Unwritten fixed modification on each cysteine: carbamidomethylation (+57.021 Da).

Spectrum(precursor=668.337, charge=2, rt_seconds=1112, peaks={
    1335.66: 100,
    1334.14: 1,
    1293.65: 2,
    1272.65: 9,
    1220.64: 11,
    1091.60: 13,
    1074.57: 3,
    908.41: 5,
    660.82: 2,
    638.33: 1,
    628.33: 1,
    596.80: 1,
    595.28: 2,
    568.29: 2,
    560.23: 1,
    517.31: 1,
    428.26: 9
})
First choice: DEPPRTPDGPVR (fairly high, 90%)
Modified residues: none
Molecular formula: C56H90N18O20
Calculated mass: 1334.6579 Da
Matched intensity: 87%
Bond coverage: 4 of 11
Protein match: Uncharacterized protein (CCNA_00877, A0A0H3C4U2)
Residues: 177-188
Organism: Caulobacter vibrioides
Order taken from the database: P3-R5, T6-D8, G9-R12
Matched peaks:
y(4) 428.26
y(10) 1091.60
y(11) 1220.64
b(5) 595.28
b(8) 908.41
y(10)-NH3 1074.57
p 1335.66

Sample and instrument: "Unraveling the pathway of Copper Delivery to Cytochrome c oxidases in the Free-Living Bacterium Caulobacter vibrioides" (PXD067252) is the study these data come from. In terms of species, the sample is from Caulobacter vibrioides NA1000. Protease: trypsin. The instrument used was timsTOF Pro.